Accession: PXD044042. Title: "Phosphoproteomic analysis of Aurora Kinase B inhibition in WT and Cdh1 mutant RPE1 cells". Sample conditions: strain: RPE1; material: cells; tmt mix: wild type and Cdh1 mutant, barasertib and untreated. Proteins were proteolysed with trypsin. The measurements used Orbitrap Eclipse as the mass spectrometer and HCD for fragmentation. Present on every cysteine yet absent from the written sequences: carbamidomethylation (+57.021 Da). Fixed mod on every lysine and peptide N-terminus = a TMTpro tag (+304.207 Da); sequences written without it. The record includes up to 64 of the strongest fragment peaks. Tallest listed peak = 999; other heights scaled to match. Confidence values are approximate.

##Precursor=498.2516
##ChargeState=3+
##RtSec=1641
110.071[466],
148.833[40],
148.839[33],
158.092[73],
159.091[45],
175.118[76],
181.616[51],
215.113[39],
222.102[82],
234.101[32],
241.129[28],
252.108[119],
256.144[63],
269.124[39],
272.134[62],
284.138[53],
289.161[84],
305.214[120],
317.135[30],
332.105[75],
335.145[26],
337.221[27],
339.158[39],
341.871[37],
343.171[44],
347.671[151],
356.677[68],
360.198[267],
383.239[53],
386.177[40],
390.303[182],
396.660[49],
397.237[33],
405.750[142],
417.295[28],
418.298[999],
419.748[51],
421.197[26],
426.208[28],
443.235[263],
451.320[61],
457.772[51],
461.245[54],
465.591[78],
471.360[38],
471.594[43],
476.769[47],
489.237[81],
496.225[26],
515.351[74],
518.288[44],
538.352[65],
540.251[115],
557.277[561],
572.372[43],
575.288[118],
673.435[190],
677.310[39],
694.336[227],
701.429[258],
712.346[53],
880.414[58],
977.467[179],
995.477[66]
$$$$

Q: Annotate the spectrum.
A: immonium H (110.07); y_1-NH3 (158.09); immonium W (159.09); y_1 (175.12); y_2-NH3 (215.11); int. HN (252.11); int. PW-CO (256.14); y_3-NH3 (272.13); int. PW (284.14); y_3 (289.16); tag ion (305.21); y_4-NH3 (343.17); y_7-H3PO4++ (347.67); y_4 (360.20); a_1 (390.30); y_7++ (396.66); b_1 (418.30); b_4++ (419.75); int. PWH (421.20); y_5-H3PO4 (443.24); prec-H3PO4+++ (465.59); b_5++ (476.77); y_9-H3PO4++ (489.24); b_2 (515.35); b_6-H3PO4++ (518.29); y_6-H3PO4 (557.28); a_3 (673.44); y_7-H3PO4 (694.34); b_3 (701.43); y_8-H3PO4 (880.41); y_9-H3PO4 (977.47)

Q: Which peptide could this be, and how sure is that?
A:
1. LPWHNT[+79.9663]AGGR: 0.99

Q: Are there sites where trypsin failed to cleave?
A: Count: 0.